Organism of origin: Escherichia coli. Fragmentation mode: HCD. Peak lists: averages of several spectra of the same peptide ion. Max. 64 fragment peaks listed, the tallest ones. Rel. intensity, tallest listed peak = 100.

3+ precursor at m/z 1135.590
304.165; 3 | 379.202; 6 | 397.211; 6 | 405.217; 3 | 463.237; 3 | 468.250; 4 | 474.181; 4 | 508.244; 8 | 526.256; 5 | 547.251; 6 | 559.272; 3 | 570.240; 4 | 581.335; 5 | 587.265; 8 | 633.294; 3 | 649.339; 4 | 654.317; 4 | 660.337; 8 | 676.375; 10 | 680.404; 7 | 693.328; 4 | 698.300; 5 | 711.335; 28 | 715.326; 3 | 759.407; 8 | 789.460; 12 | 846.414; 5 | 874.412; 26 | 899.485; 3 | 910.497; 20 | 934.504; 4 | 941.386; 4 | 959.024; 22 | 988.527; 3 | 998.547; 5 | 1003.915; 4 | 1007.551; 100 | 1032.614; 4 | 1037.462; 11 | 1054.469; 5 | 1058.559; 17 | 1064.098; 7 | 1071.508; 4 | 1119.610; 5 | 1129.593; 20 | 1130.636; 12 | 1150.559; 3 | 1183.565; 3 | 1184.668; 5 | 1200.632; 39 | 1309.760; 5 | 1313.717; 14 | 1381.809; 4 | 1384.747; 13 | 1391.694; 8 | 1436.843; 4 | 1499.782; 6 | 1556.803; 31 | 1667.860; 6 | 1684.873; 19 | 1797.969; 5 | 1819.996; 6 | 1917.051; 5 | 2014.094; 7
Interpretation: Q[Gln->pyro-Glu]ALTEQGYYLQLPPPPEDLLKQHLSVMGQK
Reliability: high, 99%
Close rivals: nothing close
Chemical formula: C155H242N38O46S
Backbone bonds with an ion: 14 of 29
Protein: Protein YcgL (ycgL, P0AB43)
Protein's organism: Escherichia coli
Assignments: 379.202 is b4-H2O, 397.211 is b4, 405.217 is internal-YLQ, 463.237 is y4, 508.244 is b5-H2O, 526.256 is b5, 633.294 is internal-PPPPED, 649.339 is y6, 654.317 is b6, 693.328 is b7-H2O, 711.335 is b7, 899.485 is y8, 910.497 is y16++, 959.024 is y17++, 998.547 is y18-H2O++, 1007.551 is y18++, 1037.462 is b9, 1064.098 is y19++, 1119.610 is y20-NH3++, 1129.593 is parent-H2O+++, 1150.559 is b10, 1184.668 is y21++, 1381.809 is y12, 1391.694 is b12, 1556.803 is b28-H2O++, 1819.996 is y16, 1917.051 is y17, 2014.094 is y18